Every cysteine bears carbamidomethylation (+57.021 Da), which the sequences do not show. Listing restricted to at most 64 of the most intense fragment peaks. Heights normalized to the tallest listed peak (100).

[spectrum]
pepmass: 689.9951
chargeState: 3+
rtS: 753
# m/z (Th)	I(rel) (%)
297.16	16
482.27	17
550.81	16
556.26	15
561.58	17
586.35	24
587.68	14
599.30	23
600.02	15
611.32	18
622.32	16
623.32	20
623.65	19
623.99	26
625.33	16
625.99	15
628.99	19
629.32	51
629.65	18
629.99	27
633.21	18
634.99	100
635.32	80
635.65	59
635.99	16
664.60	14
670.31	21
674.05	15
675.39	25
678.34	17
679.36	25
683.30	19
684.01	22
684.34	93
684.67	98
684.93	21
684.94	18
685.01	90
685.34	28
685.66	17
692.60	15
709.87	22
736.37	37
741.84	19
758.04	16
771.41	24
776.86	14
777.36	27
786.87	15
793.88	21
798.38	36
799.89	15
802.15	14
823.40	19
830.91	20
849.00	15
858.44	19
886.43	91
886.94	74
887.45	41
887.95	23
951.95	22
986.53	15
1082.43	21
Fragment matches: 297.16 (y2 +MF); 482.27 (y4 +GK); 1082.43 (y9); 685.01 (y12(2+) +ASK); 741.84 (y13(2+) +N); 798.38 (y14(2+) +I); 586.35 (b6); 771.41 (b8 +NA); 858.44 (b9 +S); 986.53 (b10 +K); 550.81 (b11(2+) +N); 736.37 (b14(2+) +QQD); 793.88 (b15(2+) +D); 886.43 (b17(2+) +GK); 951.95 (b18(2+) +M); 634.99 (b18(3+)); 683.30 (b7-NH3); 684.34 (precursor-H2O(3+))
Candidate: AEGSKINASKNQQDDGKMF
Confidence: secure, 99%
Mods: none; Formula: C85H138N26O32S; Calculated monoisotopic mass: 2066.9691 Da; Cleavages seen: 11 of 18; Protein match: Heterogeneous nuclear ribonucleoprotein D-like (HNRNPDL, O14979); Location: 133-151; Species: Homo sapiens; Measured neutral mass: 2066.963 Da

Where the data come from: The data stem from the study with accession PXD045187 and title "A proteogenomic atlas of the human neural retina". Taxon: Homo sapiens. Retina homogenised, reduced/alkylated, in-solution digestion with trypsin, chymotrypsin or LysC+AspN; Evosep One C18 (30 samples/day), timsTOF Pro 2, positive mode dda-PASEF. Conditions of this sample: material: neural retina; clinical group: healthy (no visual impairment). enzyme=chymotrypsin. What were the spectra measured on? timsTOF Pro 2. The fragment scans are low resolution (about ±0.5 m/z).